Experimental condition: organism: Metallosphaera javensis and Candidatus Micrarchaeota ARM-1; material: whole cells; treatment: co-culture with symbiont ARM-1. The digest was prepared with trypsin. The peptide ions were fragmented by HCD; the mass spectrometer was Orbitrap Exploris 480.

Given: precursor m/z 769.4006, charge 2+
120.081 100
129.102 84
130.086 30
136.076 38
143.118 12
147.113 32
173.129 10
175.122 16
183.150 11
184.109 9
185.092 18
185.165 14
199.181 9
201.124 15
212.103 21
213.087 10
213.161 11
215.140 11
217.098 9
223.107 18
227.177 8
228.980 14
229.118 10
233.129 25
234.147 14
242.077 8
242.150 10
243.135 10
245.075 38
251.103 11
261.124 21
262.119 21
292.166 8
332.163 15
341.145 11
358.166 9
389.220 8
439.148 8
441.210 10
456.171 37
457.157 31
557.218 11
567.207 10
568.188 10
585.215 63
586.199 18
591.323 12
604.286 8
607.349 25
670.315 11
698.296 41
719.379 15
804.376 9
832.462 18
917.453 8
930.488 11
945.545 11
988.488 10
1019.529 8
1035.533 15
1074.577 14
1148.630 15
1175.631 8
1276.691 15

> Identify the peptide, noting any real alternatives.
FNTTQ[Deamidated]LLQEAMLK
Match probability: 99%

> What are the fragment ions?
147.113 = y1+ | 591.323 = y5+ | 719.379 = y6+ | 832.462 = y7+ | 945.545 = y8+ | 1074.577 = y9+ | 1175.631 = y10+ | 1276.691 = y11+ | 262.119 = b2+ | 129.102 = y1-H2O+ | 130.086 = y1-NH3+ | 120.081 = imm F

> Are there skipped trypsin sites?
No, none.

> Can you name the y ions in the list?
y1, y5, y6, y7, y8, y9, y10 and y11.

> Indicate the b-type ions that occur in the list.
b2.

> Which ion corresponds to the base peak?
For m/z 120.081, the assignment is imm F: the immonium ion of phenylalanine.